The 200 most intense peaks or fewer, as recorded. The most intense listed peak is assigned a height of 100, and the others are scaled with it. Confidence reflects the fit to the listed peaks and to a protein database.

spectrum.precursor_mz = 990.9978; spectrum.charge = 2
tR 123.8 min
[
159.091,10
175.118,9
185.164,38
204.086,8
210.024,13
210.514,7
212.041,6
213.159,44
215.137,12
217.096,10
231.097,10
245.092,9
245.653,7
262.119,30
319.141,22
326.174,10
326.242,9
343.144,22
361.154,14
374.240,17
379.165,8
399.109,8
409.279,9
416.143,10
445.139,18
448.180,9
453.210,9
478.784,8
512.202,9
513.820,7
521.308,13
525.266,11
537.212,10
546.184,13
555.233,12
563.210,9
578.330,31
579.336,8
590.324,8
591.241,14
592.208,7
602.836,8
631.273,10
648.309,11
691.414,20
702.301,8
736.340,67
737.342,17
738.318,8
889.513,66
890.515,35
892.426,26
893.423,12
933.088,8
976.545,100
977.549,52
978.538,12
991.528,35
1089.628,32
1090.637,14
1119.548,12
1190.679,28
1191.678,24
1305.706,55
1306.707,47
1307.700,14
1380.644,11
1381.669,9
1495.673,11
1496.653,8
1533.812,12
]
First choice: FNGEDIDTISPTLGFNIK
Reliability: 99%
Elemental formula: C89H137N21O30 | Theoretical neutral mass: 1979.9840 Da | Mass error: -1.5 ppm | Backbone bonds with an ion: 13 of 17 | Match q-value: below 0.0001 | Protein: ADP-ribosylation factor-like protein 2 (ARL2, P36404) | Position in protein: 36-53 | Species: Homo sapiens | Observed mass: 1979.981 Da
Peak assignments: 374.24 y3 | 521.31 y4 | 578.33 y5 | 691.41 y6 | 889.51 y8 | 976.55 y9 | 1089.63 y10 | 1190.68 y11 | 1305.71 y12 | 1533.81 y14 | 262.12 b2 | 319.14 b3 | 448.18 b4 | 563.21 b5 | 245.09 b2-NH3 | 546.18 b5-NH3 | 215.14 internal-TI | 416.14 internal-NGED | 579.34 y5 isotope | 890.52 y8 isotope | 977.55 y9 isotope | 1090.64 y10 isotope | 1191.68 y11 isotope | 1306.71 y12 isotope | 1307.70 y12 2nd isotope
Likely also present: GELWDTC[Carbamidomethyl]NIGVPWYDR (2+, m/z 990.95): 175.12 y1 | 453.21 y3 | 736.34 y5 | 892.43 y7 | 1380.64 y11 | 1495.67 y12

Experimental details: Species: Homo sapiens. Sample conditions: material: retinal pigment epithelium, organelle-enriched fraction; clinical group: no AMD (Minnesota Grading System stage 1). Digestion protease: trypsin. Instrument of acquisition: Orbitrap Fusion Lumos.